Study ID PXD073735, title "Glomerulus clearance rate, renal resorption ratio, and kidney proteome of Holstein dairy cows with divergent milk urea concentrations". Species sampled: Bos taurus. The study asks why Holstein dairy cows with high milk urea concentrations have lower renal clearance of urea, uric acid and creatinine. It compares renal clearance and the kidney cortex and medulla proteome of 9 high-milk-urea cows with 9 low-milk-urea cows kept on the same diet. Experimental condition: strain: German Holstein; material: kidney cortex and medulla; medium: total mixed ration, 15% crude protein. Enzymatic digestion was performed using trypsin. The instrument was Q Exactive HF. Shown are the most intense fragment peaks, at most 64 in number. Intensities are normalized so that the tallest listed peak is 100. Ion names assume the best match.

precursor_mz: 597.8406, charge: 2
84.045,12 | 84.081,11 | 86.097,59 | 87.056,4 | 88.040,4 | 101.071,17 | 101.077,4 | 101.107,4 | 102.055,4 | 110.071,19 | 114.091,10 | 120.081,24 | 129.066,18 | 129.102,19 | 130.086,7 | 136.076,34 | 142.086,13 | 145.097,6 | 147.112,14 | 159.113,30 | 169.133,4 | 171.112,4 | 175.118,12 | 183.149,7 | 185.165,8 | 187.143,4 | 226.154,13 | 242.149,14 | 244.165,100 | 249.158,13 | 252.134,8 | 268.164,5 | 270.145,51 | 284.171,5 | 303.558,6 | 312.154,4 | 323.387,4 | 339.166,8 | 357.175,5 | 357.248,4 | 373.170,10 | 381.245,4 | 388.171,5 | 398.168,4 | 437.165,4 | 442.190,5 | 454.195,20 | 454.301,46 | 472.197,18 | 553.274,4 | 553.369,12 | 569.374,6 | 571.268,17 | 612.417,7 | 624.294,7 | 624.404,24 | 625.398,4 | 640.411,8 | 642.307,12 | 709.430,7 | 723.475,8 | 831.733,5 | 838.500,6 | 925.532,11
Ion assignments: 147.112 = y1 +K | 244.165 = y2 +P | 357.248 = y3 +I | 454.301 = y4 +P | 553.369 = y5 +V | 624.404 = y6 +A | 723.475 = y7 +V | 838.500 = y8 +D | 925.532 = y9 +S | 142.086 = b1 +(+27.99)-L | 270.145 = b2 +Q | 357.175 = b3 +S | 472.197 = b4 +D | 571.268 = b5 +V | 642.307 = b6 +A | 129.102 = y1-H2O | 130.086 = y1-NH3 | 226.154 = y2-H2O | 252.134 = b2-H2O | 339.166 = b3-H2O | 454.195 = b4-H2O | 624.294 = b6-H2O | 114.091 = a1 | 242.149 = a2 | 171.112 = int. VA | 268.164 = int. AVP | 373.170 = int. SDVA | 381.245 = int. AVPI | 84.045 = Q-NH3 immonium | 84.081 = K-NH3 immonium | 86.097 = L/I immonium | 88.040 = D immonium | 101.071 = Q immonium | 101.107 = K immonium
Peptide matches: {"(+27.99)-LQSDVAVPIPK": 0.90}
Modified residues: formylation on the N-terminus
Theoretical neutral mass: 1193.6656 Da
Error: +0.9 ppm
Source protein: Zeta-crystallin (CRYZ, O97764)
Position in protein: 24-34
Taxon: Bos taurus
Precursor neutral mass: 1193.667 Da